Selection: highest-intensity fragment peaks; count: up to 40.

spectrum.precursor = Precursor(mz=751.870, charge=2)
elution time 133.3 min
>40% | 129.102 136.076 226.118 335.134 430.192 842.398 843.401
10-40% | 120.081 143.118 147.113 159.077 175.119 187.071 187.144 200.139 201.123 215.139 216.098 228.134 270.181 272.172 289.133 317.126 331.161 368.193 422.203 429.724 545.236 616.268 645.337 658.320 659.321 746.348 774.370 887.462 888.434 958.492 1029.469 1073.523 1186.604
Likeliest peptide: (+57.02)-VC(+57.02)LDALESPAASGR
Match confidence: fairly confident
Next best: none found
Elemental formula: C61H103N19O23S | Calculated mass: 1501.7195 Da | Explained intensity: 30% | Bonds covered: 7 of 13 | Order taken from the database: V1-C2, S8-G13
Interpreted peaks: 129.102: a1 | 175.119: y1 | 216.098: internal-ASG | 289.133: a2 | 317.126: b2 | 545.236: b4 | 616.268: b5 | 645.337: y7 | 774.370: y8 | 887.462: y9 | 958.492: y10 | 1073.523: y11 | 1186.604: y12

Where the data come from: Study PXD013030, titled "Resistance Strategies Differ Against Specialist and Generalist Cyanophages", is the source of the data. Digestion enzyme: trypsin. Tandem mass spectra were obtained on Q Exactive by means of HCD fragmentation.